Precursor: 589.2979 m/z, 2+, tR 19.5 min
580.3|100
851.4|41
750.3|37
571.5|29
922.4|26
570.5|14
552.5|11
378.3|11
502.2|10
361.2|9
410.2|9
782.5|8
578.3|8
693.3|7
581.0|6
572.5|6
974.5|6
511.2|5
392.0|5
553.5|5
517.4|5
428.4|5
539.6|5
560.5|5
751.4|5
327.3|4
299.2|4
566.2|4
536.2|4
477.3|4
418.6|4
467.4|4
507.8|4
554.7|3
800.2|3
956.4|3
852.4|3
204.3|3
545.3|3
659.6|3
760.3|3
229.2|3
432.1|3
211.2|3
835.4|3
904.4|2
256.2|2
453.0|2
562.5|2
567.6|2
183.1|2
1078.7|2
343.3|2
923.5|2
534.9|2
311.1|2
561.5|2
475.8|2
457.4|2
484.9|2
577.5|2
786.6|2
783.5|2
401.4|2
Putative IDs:
1. VGVATGDTVC(+71.04)GK, 90%
Mods: propionamide on C10; Molecular formula: C48H84N14O18S; Precursor error: +0.3 ppm; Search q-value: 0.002; Neutral mass: 1176.581 Da; Order not shown by the fragments: V1-G2, G11-K12
Ion assignments:
256.2 b3
299.2 a4
327.3 b4
361.2 y3-NH3
378.3 y3
410.2 b5-H2O
477.3 y4
502.2 y10-H2O++
511.2 y10++
578.3 y5
580.3 parent-H2O++
693.3 y6
750.3 y7
751.4 y7 isotope
782.5 b9-H2O
783.5 b9-H2O isotope
851.4 y8
852.4 y8 isotope
904.4 y9-H2O
922.4 y9
923.5 y9 isotope
956.4 b10-H2O
974.5 b10

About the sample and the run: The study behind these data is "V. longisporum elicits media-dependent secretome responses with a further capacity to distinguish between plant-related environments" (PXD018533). Sample from Verticillium longisporum. Sample conditions: strain: Vl43; material: culture supernatant (exoproteome); medium: simulated xylem medium; time: 4 days in test medium after 4 days pre-culture. Protein digestion was performed with trypsin. Fragment spectra were generated by CID and measured on LTQ Orbitrap Velos. MS2 resolution: low (0.5 m/z tolerance).